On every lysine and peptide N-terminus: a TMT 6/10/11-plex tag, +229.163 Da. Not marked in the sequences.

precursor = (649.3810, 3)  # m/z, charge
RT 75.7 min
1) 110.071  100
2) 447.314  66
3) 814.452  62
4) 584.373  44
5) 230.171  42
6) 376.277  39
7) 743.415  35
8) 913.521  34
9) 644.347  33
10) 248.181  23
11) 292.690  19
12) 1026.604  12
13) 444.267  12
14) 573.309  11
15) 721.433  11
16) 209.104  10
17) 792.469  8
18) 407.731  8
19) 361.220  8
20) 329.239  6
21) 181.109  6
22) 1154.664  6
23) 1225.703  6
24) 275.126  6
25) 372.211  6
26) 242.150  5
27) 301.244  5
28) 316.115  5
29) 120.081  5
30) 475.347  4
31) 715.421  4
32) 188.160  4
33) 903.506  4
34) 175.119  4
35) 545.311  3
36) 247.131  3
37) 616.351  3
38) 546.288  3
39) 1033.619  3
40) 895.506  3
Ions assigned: 376.277 y1; 447.314 y2; 584.373 y3; 292.690 y3 2+; 721.433 y4; 361.220 y4 2+; 792.469 y5; 1033.619 y7; 329.239 b1; 444.267 b2; 573.309 b3; 644.347 b4; 743.415 b5; 814.452 b6; 913.521 b7; 1026.604 b8; 1154.664 b9; 1225.703 b10; 903.506 y6-NH3; 895.506 b7-H2O; 301.244 a1; 545.311 a3; 616.351 a4; 715.421 a5; 181.109 internal AH-CO; 209.104 internal AH; 242.150 internal LQ; 247.131 internal HH-CO; 275.126 internal HH; 316.115 internal DEA; 110.071 immonium H; 230.171 intact tag
Possible peptides:
- VDEAVAVLQAHHAK (0.99)
Modifications: only the fixed ones
Elemental formula: C81[13C]8H146N22[15N]2O24
Monoisotopic mass: 1945.1151 Da
Mass error: +3.1 ppm
Bonds covered: 13 of 13
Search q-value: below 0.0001
Protein match: Polyadenylate-binding protein 4 (PABPC4, Q13310)
Position in protein: 616-629
Order not shown by the fragments: none

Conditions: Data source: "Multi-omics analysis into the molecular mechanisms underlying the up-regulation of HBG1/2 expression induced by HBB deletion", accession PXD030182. The specimen is from Homo sapiens. The study asks how homozygous knockout of HBB in the human erythroid progenitor cell line HUDEP2 leads to up-regulation of HBG1/2 (fetal globin). Wild-type and HBB-knockout cells (three biological replicates each) were compared by ATAC-seq, RNA-seq, TMT-labelled proteomics and TiO2-enriched phosphoproteomics. Recorded for this sample: strain: HUDEP2; material: cells; mixed conditions: wild type and HBB knockout. The peptides come from proteins digested with trypsin. Precursors were fragmented using HCD; instrument: LTQ Orbitrap.